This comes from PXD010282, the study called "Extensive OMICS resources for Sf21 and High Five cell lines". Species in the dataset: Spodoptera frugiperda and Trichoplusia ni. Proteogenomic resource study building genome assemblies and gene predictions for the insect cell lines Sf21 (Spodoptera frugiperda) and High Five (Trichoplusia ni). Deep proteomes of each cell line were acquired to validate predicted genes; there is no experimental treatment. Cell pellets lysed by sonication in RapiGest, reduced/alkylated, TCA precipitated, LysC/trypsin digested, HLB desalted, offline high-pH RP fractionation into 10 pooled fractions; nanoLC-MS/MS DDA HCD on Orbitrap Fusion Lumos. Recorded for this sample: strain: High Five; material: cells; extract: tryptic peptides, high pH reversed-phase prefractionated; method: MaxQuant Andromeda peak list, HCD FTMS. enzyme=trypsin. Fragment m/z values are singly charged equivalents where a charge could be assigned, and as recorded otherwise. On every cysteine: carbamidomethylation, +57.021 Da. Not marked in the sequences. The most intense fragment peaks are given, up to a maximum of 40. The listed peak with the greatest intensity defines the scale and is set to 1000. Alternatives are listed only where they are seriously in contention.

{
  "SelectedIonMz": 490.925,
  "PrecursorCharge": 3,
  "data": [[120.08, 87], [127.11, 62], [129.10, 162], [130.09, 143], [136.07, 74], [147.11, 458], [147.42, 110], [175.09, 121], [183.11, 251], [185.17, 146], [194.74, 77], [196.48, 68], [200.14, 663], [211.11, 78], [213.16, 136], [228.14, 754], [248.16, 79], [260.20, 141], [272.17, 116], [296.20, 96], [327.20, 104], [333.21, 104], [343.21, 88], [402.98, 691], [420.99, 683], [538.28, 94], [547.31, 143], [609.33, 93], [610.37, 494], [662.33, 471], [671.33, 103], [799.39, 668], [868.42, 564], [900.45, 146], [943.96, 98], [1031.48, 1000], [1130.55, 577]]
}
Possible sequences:
* INIVMTHN(+0.98)VDSVK, almost certain, 99%
Modified residues: deamidation on N8 | Cleavages seen: 9 of 12 | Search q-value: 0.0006 | Precursor neutral mass: 1469.753 Da | Order not fixed by the main ion series: I1-N2, V9-D10, S11-V12
Ions assigned:
* 147.11 = y1+ +K
* 333.21 = y3+ +SV
* 547.31 = y5+ +VD
* 662.33 = y6+ +N(+0.98)
* 799.39 = y7+ +H
* 900.45 = y8+ +T
* 1031.48 = y9+ +M
* 1130.55 = y10+ +V
* 228.14 = b2+ +IN
* 129.10 = y1-H2O+
* 130.09 = y1-NH3+
* 211.11 = b2-NH3+
* 200.14 = a2+
* 185.17 = int(IV-CO)
* 213.16 = int(IV)
* 327.20 = int(NIV)